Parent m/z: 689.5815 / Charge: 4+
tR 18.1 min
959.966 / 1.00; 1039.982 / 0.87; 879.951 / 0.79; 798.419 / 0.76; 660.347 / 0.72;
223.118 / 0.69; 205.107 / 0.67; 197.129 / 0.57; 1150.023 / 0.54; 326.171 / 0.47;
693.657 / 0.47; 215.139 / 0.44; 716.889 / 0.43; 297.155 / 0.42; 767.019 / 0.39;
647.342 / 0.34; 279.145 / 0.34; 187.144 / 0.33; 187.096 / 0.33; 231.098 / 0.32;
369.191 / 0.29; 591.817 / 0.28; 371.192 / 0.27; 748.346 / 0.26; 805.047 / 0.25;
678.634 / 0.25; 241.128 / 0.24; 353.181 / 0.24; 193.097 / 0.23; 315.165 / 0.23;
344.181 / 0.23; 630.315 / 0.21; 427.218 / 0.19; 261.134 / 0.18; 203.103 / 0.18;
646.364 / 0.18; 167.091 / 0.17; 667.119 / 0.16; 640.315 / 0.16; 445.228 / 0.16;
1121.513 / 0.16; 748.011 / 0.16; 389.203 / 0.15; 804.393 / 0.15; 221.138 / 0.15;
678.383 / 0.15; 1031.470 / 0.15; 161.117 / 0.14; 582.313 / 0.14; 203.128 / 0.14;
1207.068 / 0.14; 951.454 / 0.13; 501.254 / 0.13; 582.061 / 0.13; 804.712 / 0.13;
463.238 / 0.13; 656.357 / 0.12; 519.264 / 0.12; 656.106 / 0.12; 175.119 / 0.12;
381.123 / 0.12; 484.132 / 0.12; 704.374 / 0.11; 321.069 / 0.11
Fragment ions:
y1+ +R 175.119
y10++ 591.817
y11++ +H 660.347
y12++ +I 716.889
y13++ +Y 798.419
y14++ +Y 879.951
y15++ +C(cam) 959.966
y15+++ 640.315
y16++ +C(cam) 1039.982
y16+++ 693.657
y17++ +Y 1121.513
y17+++ 748.011
y18++ +G 1150.023
y18+++ 767.019
y19+++ +L 804.712
b2+ +IT 215.139
b3+ +E 344.181
y15-NH3++ 951.454
y16-NH3++ 1031.470
b2-H2O+ 197.129
b3-H2O+ 326.171
a2+ 187.144
internal TE-CO 203.103
internal TE 231.098
internal C(cam)C(cam) 321.069
internal GYC(cam) 381.123
internal YC(cam)C(cam) 484.132
y17+++ isotope 748.346
y19+++ isotope 805.047
First choice: ITELGYC(cam)C(cam)YYIHAKMAQAHRNR, probability 99%
Formula: C119H183N37O33S3 | Calculated monoisotopic mass: 2754.2941 Da | Error: +1.0 ppm | Cleavages seen: 12 of 21 | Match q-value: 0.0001 | Protein: ATP-dependent RNA helicase me31b (me31B, P23128) | Location: 315-336 | Species: Drosophila melanogaster | Order taken from the database: I1-T2, A13-N21

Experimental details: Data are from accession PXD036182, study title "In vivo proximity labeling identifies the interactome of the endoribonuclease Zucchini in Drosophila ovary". Sample from Drosophila melanogaster. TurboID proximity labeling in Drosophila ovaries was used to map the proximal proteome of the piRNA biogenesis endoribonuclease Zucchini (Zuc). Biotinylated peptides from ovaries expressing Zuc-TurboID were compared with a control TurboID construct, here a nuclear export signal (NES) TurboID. Experimental condition: material: ovary; genotype: transgenic Zucchini-TurboID; treatment: bait: Zucchini-TurboID; extract: streptavidin-enriched biotinylated peptides. The protease here was trypsin. Spectra were recorded on Orbitrap Eclipse using HCD fragmentation.